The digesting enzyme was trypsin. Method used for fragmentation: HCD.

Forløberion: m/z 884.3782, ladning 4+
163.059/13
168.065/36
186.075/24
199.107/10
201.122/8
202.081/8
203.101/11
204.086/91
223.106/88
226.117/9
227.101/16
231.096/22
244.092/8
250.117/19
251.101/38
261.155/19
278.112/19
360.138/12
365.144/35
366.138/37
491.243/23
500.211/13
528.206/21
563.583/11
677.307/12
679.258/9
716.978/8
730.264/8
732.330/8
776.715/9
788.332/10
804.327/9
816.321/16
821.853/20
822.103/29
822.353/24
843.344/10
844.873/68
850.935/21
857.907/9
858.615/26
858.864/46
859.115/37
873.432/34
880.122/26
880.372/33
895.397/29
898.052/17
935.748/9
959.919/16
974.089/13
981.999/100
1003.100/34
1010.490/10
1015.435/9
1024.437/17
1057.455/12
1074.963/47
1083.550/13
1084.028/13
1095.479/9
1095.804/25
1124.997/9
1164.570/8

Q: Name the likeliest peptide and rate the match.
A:
* SYNYSDLDQSNVTEETPEGEEHHPVADTENK (confidence 99%)

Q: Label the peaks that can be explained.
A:
mz,ion
199.107,int TP
201.122,int VT
202.081,int SN
203.101,int TE-CO
223.106,a2
227.101,int PE
231.096,int TE
244.092,int DQ
250.117,int YN-CO
251.101,b2
261.155,y2
278.112,int YN
360.138,int TEE
365.144,b3
491.243,y4
500.211,a4
528.206,b4
563.583,y15(3+)
677.307,y6
716.978,y19(3+)
730.264,b6
821.853,y29(4+)
822.103,y29(4+) M+1
822.353,y29(4+) M+2
843.344,b7
844.873,y15(2+)
873.432,y8
880.122,p-NH3(4+)
880.372,p-NH3(4+) M+1
895.397,y16(2+)
898.052,y24(3+)
935.748,y25(3+)
959.919,y17(2+)
974.089,y26(3+)
1003.100,y27(3+)
1010.490,y9
1024.437,y18(2+)
1057.455,y28(3+)
1074.963,y19(2+)